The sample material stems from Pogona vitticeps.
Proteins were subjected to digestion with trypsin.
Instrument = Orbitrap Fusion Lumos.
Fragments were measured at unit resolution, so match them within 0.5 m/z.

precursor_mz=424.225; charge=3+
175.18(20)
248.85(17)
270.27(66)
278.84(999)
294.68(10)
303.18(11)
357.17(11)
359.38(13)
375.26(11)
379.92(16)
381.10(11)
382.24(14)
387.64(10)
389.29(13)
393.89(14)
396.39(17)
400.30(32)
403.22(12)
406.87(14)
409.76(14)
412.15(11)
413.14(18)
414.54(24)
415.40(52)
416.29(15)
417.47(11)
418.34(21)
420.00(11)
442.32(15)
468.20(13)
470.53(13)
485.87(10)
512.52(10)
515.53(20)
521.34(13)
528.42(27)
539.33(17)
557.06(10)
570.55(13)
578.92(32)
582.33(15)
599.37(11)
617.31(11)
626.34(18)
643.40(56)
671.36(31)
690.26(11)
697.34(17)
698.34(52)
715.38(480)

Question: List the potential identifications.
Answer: RTGTPSDPRQR (confidence 99%)

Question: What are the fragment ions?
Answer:
m/z 278.84: y4^2
m/z 418.34: precursor-18^3
m/z 671.36: y5
m/z 698.34: b7-17
m/z 715.38: b7

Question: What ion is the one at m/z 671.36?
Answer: The peak at m/z 671.36 comes from y5, that is, the last 5 residues (DPRQR), charge 1+.

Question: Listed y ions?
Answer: y4 and y5.